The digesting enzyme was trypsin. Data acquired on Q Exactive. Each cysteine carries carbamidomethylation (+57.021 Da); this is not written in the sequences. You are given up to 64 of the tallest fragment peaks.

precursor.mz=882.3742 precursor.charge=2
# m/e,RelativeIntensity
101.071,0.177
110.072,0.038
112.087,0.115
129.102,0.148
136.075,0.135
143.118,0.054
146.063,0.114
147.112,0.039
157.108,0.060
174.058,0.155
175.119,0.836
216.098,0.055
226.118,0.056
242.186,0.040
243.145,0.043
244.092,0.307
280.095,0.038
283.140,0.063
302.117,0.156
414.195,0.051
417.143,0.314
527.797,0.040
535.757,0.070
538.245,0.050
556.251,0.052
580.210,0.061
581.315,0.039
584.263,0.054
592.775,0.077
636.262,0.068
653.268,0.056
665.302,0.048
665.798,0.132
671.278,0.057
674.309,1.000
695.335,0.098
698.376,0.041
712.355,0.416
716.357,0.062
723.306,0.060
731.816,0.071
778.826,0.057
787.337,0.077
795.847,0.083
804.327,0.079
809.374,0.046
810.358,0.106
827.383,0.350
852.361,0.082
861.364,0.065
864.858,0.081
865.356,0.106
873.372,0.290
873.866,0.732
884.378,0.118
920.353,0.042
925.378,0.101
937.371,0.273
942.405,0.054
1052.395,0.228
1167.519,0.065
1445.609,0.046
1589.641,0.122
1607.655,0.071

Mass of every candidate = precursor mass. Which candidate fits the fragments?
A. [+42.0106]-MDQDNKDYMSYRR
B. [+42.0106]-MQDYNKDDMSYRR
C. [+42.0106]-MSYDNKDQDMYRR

B, peptide [+42.0106]-MQDYNKDDMSYRR. How many b and y ions match? 9 for A, 18 for B and 4 for C.

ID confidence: 0.99
Interpreted peaks:
101.071  Imm-Q
112.087  Imm-R-NH3
136.075  Imm-Y
146.063  a1
157.108  y1-H2O
174.058  b1
175.119  y1
216.098  int. QD-CO
243.145  int. NK
244.092  int. QD
302.117  b2
414.195  y6 2+
417.143  b3
535.757  y8 2+
538.245  int. MSYR
580.210  b4
581.315  y4
584.263  y9-NH3 2+
592.775  y9 2+
665.302  y10-H2O 2+
665.798  y10-NH3 2+
674.309  y10 2+
695.335  y5-NH3
712.355  y5
723.306  y11-NH3 2+
731.816  y11 2+
787.337  y12-NH3 2+
795.847  y12 2+
804.327  b6-H2O
809.374  y6-H2O
810.358  y6-NH3
827.383  y6
873.372  p-H2O 2+
873.866  p-NH3 2+
920.353  b7-NH3
925.378  y7-NH3
937.371  b7
942.405  y7
1052.395  b8
1167.519  y9-NH3
1445.609  y11-NH3
1589.641  b12